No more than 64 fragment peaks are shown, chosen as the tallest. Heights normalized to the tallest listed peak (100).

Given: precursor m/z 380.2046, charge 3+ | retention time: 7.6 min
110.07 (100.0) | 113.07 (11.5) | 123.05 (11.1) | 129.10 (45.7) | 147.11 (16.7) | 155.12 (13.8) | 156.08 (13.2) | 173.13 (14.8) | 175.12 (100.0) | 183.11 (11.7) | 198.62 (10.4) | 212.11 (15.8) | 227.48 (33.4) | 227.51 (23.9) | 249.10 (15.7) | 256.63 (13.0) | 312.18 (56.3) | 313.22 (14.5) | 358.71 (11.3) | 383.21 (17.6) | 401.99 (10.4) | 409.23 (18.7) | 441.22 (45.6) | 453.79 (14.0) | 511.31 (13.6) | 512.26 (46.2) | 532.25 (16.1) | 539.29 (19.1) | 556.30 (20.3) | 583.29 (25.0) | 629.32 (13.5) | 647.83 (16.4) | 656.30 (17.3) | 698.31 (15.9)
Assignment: KALQDAAEHR - 0.99
Modified residues: none; Elemental formula: C47H79N17O16; Precursor error: +2.5 ppm; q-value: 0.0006; Taxon: Bos taurus; Precursor neutral mass: 1137.592 Da; Residues the ladder does not order: K1-L3
Ions assigned:
immonium H 110.07
y1 175.12
b2-NH3 183.11
y3-H2O++ 212.11
y4++ 256.63
y2 312.18
b3 313.22
y3 441.22
y4 512.26
b5-NH3 539.29
b5 556.30
y5 583.29
y6 698.31

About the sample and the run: The sample derives from Bos taurus. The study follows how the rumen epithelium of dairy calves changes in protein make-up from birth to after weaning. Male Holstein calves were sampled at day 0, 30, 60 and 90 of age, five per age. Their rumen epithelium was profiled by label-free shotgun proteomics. Sample details: strain: Holstein; material: rumen epithelium. The enzyme used for digestion was trypsin. The instrument was Q Exactive HF, and the fragmentation method was HCD.